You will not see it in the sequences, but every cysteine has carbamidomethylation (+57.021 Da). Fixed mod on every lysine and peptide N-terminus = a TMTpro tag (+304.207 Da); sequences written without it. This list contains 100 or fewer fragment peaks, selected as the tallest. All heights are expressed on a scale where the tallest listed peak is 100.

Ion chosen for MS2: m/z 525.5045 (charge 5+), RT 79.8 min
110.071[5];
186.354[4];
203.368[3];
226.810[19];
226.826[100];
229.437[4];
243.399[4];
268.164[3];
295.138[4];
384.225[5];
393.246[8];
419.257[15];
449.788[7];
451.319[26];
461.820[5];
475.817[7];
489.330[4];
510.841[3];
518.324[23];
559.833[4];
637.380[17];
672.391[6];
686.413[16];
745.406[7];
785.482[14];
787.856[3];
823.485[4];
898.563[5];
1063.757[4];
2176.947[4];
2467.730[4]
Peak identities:
m/z 451.32: y1 +K
m/z 637.38: y3 +GE
m/z 823.49: y5 +SV
m/z 419.26: b1 +N
m/z 518.32: b2 +V
m/z 686.41: b4 +PA
m/z 785.48: b5 +V
m/z 898.56: b6 +I
m/z 268.16: int VPA
Putative peptide: NVPAVIYGAVTPTNVSVGEK (very likely, 90%)
Mods: only the fixed ones
Chemical formula: C106[13C]14H197N25[15N]4O35
Intensity explained: 36%
Backbone bonds with an ion: 8 of 19
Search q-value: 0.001
Protein: Large ribosomal subunit protein bL25 (rplY, Q6MJR4)
Organism: Bdellovibrio bacteriovorus
Precursor neutral mass: 2622.486 Da
Residues the ladder does not order: P3-A4, Y7-V15, S16-V17, G18-E19

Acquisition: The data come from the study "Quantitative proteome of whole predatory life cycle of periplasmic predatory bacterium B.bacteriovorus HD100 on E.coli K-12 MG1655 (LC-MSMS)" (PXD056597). Taxon: Bdellovibrio bacteriovorus HD100. Conditions of this sample: strain: HD100 and K-12 MG1655; material: cell pellet; genotype: wild type; medium: Ca/HEPES buffer. The protein sample was treated with trypsin for digestion. Instrument = Orbitrap Fusion Lumos.